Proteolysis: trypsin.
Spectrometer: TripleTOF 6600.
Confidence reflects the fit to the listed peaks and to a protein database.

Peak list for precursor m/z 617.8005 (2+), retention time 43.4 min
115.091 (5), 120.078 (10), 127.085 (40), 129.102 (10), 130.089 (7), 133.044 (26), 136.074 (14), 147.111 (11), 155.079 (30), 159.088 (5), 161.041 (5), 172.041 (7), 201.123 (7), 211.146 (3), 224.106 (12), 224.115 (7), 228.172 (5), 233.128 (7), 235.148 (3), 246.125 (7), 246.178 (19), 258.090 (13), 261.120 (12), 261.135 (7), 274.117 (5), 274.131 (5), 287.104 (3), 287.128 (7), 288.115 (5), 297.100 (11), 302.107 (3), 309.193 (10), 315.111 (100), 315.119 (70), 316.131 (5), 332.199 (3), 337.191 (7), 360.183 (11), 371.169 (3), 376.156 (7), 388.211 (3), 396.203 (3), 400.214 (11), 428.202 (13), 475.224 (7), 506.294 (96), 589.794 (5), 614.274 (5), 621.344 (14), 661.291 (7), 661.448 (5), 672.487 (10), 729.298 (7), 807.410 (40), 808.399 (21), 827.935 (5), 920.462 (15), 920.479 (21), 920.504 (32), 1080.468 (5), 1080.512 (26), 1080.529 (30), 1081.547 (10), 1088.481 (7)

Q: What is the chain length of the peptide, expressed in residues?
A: Length: 10 residues.

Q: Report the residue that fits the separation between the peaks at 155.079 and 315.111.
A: The gap is 160.032, which matches cysteine (C) with carbamidomethylation, residue mass 160.031.

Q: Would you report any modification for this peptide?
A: Yes. Present: carbamidomethylation on C3.

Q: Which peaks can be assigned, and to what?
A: 147.111 = y1+ +K | 246.178 = y2+ +V | 506.294 = y4+ +PY | 807.410 = y6+ +WD | 920.479 = y7+ +I | 1080.512 = y8+ +C[Carbamidomethyl] | 155.079 = b2+ +GP | 315.111 = b3+ +C[Carbamidomethyl] | 428.202 = b4+ +I | 614.274 = b5+ +W | 729.298 = b6+ +D | 1088.481 = b9+ +PYV | 129.102 = y1-H2O+ | 130.089 = y1-NH3+ | 228.172 = y2-H2O+ | 297.100 = b3-H2O+ | 127.085 = a2+ | 233.128 = internal PY-CO | 246.125 = internal C[Carbamidomethyl]I-CO | 258.090 = internal PC[Carbamidomethyl] | 261.120 = internal PY | 274.117 = internal C[Carbamidomethyl]I | 302.107 = internal WD | 360.183 = internal PYV | 371.169 = internal PC[Carbamidomethyl]I | 133.044 = C(cam) immonium | 136.074 = Y immonium | 159.088 = W immonium

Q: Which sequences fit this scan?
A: GPC[Carbamidomethyl]IWDPYVK
Match probability: 99%

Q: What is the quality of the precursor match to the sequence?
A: Calculated m/z: 617.7999; error: +1.0 ppm.

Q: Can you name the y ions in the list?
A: y1, y2, y4, y6, y7 and y8.

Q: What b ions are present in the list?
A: b2, b3, b4, b5, b6 and b9.